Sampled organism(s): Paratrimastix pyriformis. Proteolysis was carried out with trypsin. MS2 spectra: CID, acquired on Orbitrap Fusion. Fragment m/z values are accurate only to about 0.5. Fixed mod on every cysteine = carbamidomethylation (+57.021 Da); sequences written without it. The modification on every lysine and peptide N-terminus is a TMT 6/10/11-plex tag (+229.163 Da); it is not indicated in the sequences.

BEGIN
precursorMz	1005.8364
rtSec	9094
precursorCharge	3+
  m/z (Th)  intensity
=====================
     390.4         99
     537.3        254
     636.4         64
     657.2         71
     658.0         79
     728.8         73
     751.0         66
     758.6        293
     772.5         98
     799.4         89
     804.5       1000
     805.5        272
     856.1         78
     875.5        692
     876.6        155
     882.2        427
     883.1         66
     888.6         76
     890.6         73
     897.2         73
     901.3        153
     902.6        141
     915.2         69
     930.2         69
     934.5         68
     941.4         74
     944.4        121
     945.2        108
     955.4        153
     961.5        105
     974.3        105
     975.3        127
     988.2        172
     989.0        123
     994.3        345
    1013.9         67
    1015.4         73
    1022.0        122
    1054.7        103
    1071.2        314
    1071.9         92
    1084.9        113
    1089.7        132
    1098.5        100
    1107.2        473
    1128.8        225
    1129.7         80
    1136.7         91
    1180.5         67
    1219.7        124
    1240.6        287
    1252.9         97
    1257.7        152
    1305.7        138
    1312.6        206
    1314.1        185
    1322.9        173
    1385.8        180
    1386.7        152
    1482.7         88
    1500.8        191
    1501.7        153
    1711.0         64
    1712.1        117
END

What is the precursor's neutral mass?
First m/z − 1.00728, then × 3: 3014.487 Da.

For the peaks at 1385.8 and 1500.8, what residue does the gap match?
The peaks are 115.0 apart, matching aspartate (D) with residue mass 115.0.

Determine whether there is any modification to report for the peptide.
No reportable modification.

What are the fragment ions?
y4 (390.4); y5 (537.3); y6 (636.4); y8 (804.5); y9 (875.5); y11 (1089.7); y13 (1305.7); y15^2+ (758.6); y18^2+ (944.4); y22^2+ (1180.5); b5 (772.5); b8 (1128.8); b9 (1257.7); b10 (1385.8); b11 (1500.8); b11^2+ (751.0); b13 (1711.0); b13^2+ (856.1); b16^2+ (1022.0); b17^2+ (1071.2); b22^2+ (1314.1); b11-H2O (1482.7); b14-H2O^2+ (890.6); y8 isotope (805.5); y9 isotope (876.6); b8 isotope (1129.7); b10 isotope (1386.7); b11 isotope (1501.7)

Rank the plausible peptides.
VAWADENLEQDPLSEDVAPAVFGASR
Confidence in the match: very high
Competing matches: none found

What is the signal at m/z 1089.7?
m/z 1089.7: y11, the last 11 residues (DVAPAVFGASR), charge 1+.